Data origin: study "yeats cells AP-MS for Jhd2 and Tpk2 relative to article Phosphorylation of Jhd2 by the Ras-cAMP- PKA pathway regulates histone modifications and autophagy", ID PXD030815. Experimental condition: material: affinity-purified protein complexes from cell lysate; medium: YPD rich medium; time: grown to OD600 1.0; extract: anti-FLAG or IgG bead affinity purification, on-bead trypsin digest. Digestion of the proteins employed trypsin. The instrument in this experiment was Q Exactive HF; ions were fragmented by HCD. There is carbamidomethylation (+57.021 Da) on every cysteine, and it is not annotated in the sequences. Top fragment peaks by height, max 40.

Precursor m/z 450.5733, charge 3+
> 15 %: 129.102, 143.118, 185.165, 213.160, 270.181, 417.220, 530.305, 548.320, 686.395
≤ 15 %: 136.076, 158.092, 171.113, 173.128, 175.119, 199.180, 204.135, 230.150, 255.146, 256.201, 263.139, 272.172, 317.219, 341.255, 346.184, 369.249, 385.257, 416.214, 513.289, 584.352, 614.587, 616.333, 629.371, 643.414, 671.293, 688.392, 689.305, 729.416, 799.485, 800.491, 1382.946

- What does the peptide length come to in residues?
  Length: 11 residues.

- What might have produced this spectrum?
  1. KEESQSIYIPR - 99%

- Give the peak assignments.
  y1 (175.12), y2 (272.17), y3 (385.26), y4 (548.32), b6 (689.31), y1-NH3 (158.09), y2-NH3 (255.15), a2 (230.15), Y immonium (136.08)

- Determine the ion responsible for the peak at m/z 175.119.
  For m/z 175.119, the assignment is y1: the last residue (R), charge 1+.